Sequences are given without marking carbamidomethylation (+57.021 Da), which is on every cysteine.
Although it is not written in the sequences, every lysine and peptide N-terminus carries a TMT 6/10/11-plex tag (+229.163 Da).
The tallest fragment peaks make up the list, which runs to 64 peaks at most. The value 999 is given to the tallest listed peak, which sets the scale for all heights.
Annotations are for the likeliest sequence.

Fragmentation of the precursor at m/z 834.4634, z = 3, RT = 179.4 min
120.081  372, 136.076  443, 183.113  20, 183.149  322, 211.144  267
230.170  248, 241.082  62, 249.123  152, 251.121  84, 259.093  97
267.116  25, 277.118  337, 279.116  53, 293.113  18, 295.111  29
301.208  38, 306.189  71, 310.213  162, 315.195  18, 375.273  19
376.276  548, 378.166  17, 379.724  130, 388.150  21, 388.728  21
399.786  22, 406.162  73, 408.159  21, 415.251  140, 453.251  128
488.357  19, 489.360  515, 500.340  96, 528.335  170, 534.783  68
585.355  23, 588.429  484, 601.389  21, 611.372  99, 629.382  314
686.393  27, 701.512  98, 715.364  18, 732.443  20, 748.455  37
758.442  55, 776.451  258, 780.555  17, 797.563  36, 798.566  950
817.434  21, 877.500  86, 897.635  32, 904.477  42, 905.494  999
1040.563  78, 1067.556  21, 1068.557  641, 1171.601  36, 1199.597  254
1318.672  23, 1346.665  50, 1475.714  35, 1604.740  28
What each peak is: 120.081: immonium F, 136.076: immonium Y, 183.149: internal PI-28, 211.144: internal PI, 230.170: cleaved tag, 241.082: internal EE-18, 249.123: internal TF, 251.121: internal MF-28, 259.093: internal EE, 267.116: internal YM-28, 277.118: internal FE, 279.116: internal MF, 293.113: internal EY, 295.111: internal YM, 301.208: b1, 310.213: internal VPI, 376.276: y1, 378.166: internal TFE, 388.150: internal FEE-18, 399.786: y5(2+), 406.162: internal FEE, 408.159: internal MFE, 415.251: b2, 489.360: y2, 500.340: a3, 528.335: b3, 588.429: y3, 601.389: a4, 611.372: b4-18, 629.382: b4, 701.512: y4, 748.455: a5, 758.442: b5-18, 776.451: b5, 798.566: y5, 877.500: a6, 897.635: y6, 905.494: b6, 1040.563: a7, 1068.557: b7, 1171.601: a8, 1199.597: b8, 1318.672: a9, 1346.665: b9, 1475.714: b10, 1604.740: b11
Sequence: ANITFEYMFEEVPIVIK
How sure: near certain
Alternatives: none
Calculated mass: 2500.3693 Da
Matched intensity: 93%
Bond coverage: 16 of 16
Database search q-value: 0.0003
Neutral mass: 2500.368 Da
Stretches of unproven order: none

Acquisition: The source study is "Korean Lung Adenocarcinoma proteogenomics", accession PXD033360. The analysed material came from Homo sapiens. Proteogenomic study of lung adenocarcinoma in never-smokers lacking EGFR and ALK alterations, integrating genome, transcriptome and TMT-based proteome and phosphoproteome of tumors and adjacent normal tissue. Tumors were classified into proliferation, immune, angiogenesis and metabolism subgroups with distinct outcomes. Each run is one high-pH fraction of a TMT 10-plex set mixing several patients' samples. Experimental condition: material: lung tissue; clinical group: never-smoker lung adenocarcinoma without EGFR or ALK alteration; extract: tryptic peptides, high-pH reversed-phase fraction, global proteome; fraction: 6. Enzyme: trypsin. Instrument = Q Exactive; fragmentation = HCD.